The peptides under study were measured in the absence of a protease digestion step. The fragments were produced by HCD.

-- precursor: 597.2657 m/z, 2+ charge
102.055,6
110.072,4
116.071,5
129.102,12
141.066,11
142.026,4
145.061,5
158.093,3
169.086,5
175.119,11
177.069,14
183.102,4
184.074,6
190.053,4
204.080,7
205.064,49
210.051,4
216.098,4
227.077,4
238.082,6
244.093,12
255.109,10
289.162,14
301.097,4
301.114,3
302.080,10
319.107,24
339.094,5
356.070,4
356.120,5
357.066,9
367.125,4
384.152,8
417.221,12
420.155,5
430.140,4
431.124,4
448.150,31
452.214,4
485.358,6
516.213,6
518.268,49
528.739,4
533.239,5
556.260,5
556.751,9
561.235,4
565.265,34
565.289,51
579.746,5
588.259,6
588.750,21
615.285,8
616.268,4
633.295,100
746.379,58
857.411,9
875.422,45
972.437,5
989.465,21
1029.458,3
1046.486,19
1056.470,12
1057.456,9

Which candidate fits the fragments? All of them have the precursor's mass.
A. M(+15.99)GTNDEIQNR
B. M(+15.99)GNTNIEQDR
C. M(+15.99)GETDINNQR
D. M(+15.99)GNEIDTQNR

The answer is D. For the b and y ions, the match counts are 7 for A, 7 for B, 5 for C and 13 for D.

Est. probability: 99%
Fragment matches:
- 633.295: y5
- 746.379: y6
- 205.064: b2
- 518.268: y4
- 875.422: y7
- 565.265: p-CH4SO 2+
- 448.150: b4
- 319.107: b3
- 588.750: p-NH3 2+
- 989.465: y8
- 1046.486: y9
- 177.069: a2
- 289.162: y2
- 244.093: int NE
- 417.221: y3
- 175.119: y1
- 141.066: b2-CH4SO
- 302.080: b3-NH3
- 255.109: b3-CH4SO
- 857.411: y7-H2O
- 384.152: b4-CH4SO
- 615.285: y5-H2O
- 102.055: immonium E
- 588.259: p-H2O 2+
- 533.239: a5
- 420.155: a4
- 972.437: y8-NH3
- 561.235: b5
- 616.268: y5-NH3
- 431.124: b4-NH3
- 301.097: b3-H2O
- 216.098: int NE-CO
- 430.140: b4-H2O
- 301.114: int GNE
- 158.093: y1-NH3
- 1029.458: y9-NH3